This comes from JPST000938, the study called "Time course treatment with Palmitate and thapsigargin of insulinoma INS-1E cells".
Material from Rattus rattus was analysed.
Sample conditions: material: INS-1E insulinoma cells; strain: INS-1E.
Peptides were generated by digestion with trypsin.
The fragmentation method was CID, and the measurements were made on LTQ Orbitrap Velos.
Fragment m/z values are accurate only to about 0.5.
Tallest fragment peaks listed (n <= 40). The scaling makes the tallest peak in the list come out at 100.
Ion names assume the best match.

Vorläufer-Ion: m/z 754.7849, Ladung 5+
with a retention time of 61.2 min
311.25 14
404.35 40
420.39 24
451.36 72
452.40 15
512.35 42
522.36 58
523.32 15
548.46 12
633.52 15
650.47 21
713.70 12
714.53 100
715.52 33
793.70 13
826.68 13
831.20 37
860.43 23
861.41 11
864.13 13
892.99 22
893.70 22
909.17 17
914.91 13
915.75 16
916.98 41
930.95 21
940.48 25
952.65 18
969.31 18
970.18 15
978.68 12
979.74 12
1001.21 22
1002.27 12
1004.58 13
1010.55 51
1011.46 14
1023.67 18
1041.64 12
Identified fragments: no ion series assigned
Best hit: no reliable match
Neutral mass: 3768.888 Da